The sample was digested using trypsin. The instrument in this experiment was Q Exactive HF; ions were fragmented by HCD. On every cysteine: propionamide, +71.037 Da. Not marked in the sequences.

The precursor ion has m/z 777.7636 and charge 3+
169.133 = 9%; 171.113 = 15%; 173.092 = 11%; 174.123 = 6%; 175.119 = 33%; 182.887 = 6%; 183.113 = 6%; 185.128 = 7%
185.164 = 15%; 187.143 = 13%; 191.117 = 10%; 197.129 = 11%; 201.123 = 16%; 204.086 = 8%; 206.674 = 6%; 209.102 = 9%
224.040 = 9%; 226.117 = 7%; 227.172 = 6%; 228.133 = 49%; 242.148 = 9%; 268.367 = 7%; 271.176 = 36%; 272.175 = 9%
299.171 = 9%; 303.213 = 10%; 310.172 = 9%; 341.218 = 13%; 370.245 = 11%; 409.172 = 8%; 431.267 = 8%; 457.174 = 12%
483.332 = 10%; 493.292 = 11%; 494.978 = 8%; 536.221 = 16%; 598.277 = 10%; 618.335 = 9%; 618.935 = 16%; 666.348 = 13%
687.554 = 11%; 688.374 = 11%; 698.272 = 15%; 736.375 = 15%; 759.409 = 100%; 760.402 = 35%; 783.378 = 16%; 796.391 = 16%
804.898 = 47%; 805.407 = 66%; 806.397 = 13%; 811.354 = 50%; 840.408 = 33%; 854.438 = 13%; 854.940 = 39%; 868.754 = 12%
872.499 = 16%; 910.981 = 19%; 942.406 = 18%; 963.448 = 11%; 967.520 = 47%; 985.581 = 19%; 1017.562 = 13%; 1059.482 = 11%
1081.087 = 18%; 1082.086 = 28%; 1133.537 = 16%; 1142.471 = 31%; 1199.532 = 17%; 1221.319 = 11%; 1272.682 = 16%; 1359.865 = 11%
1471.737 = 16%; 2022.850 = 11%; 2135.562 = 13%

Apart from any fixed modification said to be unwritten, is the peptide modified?
No modification to report.

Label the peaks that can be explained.
175.119  y1
303.213  y2
431.267  y3
688.374  y5
759.409  y6
872.499  y7
985.581  y8
493.292  y8(2+)
1471.737  y13
736.375  y13(2+)
804.898  y14(2+)
854.438  y15(2+)
910.981  y16(2+)
967.520  y17(2+)
1081.087  y20(2+)
171.113  b2
228.133  b3
299.171  b4
796.391  y14-NH3(2+)
271.176  a4
242.148  internal-LGA
341.218  internal-LGAV
805.407  y14(2+) M+1

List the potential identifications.
GLGAVILVHAENGDLIAQEQKR
Conf.: firm